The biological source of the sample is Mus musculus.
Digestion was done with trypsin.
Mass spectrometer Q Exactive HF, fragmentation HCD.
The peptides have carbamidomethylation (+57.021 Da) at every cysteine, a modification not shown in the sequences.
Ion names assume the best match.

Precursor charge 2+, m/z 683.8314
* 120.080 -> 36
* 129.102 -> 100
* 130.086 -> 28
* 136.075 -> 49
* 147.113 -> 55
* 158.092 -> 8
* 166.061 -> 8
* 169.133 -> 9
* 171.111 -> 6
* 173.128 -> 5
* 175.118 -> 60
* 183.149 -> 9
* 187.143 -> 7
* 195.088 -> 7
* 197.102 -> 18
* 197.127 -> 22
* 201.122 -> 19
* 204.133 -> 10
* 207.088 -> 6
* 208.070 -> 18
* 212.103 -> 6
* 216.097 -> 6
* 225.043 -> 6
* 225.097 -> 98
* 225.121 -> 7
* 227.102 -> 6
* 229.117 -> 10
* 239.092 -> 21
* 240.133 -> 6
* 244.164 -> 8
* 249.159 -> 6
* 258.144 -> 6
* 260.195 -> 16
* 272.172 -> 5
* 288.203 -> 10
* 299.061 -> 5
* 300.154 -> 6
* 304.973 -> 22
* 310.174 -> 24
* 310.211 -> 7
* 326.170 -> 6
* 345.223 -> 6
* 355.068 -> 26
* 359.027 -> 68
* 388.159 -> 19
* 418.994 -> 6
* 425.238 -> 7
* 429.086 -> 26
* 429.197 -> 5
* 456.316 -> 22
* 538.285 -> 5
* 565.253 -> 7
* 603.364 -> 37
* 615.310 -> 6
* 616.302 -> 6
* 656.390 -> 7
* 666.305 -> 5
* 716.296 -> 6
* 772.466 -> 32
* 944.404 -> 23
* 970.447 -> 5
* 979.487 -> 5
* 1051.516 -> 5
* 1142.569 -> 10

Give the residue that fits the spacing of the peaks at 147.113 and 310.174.
Gap of 163.061 observed, consistent with residue mass 163.063 for tyrosine (Y).

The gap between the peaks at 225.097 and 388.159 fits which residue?
Observed difference: 163.062. Matching residue: tyrosine (Y). Residue mass: 163.063.

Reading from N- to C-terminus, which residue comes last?
Lysine [K].

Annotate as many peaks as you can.
y1 +K (147.113), y2 +Y (310.174), y4 +DI (538.285), y9 (1142.569), b2 +SH (225.097), b3 +Y (388.159), b6 +QEA (716.296), b8 +ID (944.404), y1-H2O (129.102), y1-NH3 (130.086), b2-H2O (207.088), a2 (197.102), int(AID) (300.154), int(EAID) (429.197), imm(Y) (136.075)

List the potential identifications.
SHYQEAIDIYK (prob. 0.99)